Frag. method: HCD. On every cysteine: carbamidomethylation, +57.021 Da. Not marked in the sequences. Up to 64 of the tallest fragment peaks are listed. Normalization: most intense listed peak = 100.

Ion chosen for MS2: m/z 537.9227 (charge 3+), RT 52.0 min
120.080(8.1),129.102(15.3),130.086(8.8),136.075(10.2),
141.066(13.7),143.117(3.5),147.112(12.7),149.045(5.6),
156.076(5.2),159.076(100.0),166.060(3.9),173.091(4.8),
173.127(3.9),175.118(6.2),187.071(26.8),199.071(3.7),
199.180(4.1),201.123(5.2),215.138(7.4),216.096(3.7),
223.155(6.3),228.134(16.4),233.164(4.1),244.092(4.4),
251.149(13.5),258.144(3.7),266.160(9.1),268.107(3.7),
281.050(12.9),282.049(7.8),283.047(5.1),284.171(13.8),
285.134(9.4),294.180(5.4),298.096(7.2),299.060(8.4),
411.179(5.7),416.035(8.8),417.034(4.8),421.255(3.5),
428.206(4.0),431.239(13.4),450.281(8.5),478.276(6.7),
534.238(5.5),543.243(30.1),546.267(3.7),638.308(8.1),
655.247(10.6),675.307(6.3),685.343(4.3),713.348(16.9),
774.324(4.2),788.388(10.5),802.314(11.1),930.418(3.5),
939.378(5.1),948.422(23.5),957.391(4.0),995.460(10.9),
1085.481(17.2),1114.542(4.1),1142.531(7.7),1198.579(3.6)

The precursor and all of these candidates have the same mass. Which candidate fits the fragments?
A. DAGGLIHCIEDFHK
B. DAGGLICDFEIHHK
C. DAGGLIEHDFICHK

It is A, DAGGLIHCIEDFHK. Counting the matched b and y ions gives 12 for A, 8 for B and 8 for C.

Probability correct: 0.99
Ion assignments: F immonium (120.080), y1-H2O (129.102), y1-NH3 (130.086), y1 (147.112), a2 (159.076), b2 (187.071), a3 (216.096), int. IH-CO (223.155), int. GGL (228.134), b3 (244.092), int. IH (251.149), y2-H2O (266.160), y2 (284.171), int. FH (285.134), int. HC (298.096), int. IHC (411.179), int. GLIH (421.255), y3 (431.239), y8-H2O++ (534.238), y8++ (543.243), y4 (546.267), y5 (675.307), y12++ (713.348), y6 (788.388), y7-H2O (930.418), y7 (948.422), y8 (1085.481)